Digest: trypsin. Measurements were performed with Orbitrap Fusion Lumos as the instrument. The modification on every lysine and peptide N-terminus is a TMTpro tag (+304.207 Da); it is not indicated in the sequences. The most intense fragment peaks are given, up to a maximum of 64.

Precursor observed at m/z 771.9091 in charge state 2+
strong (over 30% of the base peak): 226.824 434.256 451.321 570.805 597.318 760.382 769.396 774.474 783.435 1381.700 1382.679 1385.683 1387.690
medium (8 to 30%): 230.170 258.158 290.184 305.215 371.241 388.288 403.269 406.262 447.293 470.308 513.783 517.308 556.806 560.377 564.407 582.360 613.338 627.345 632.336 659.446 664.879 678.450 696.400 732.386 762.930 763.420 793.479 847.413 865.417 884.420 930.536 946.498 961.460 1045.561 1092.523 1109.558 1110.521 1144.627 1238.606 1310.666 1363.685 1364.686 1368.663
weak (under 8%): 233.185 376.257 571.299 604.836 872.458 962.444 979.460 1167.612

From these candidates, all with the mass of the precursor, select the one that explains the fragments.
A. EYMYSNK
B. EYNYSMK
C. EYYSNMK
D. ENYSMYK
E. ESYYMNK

The answer is C, EYYSNMK.

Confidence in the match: 0.99
What each peak is:
y1 451.32
y2 582.36
y3 696.40
y4 783.44
y5 946.50
y6 1109.56
b1 434.26
b2 597.32
b3 760.38
b4 847.41
b5 961.46
y6-17 1092.52
a1 406.26
a3 732.39
whole tag 305.22